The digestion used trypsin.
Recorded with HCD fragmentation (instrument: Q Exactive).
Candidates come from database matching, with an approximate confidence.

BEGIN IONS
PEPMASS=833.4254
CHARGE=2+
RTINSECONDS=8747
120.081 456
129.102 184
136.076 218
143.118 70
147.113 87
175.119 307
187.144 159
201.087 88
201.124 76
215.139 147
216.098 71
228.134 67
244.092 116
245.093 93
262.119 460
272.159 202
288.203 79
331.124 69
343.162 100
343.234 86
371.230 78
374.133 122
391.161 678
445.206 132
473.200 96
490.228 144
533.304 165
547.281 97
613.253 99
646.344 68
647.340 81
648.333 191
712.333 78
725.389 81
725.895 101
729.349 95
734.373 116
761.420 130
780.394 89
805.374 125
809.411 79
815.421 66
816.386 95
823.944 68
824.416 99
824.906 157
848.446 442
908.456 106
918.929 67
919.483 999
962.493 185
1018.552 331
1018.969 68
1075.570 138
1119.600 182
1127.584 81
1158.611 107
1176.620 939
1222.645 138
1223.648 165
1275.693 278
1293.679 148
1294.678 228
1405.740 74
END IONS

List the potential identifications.
  FNEVGTVASIDTSGIR [high]

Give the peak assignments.
919.48 = y9; 1176.62 = y12; 391.16 = b3; 262.12 = b2; 120.08 = imm F; 848.45 = y8; 1018.55 = y10; 175.12 = y1; 1275.69 = y13; 272.16 = internal-TVA; 648.33 = y6; 1119.60 = y11; 533.30 = y5; 824.91 = prec-NH3(2+); 490.23 = b4; 761.42 = y7; 374.13 = b3-NH3; 244.09 = internal-NE; 1158.61 = y12-H2O; 343.16 = internal-NEV; 824.42 = prec-H2O(2+); 473.20 = b4-NH3; 245.09 = b2-NH3; 288.20 = y2; 371.23 = internal-VASI; 201.12 = internal-TV; 216.10 = internal-NE-CO

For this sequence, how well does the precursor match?
Taking 833.4258 as the calculated m/z, the error equals -0.4 ppm.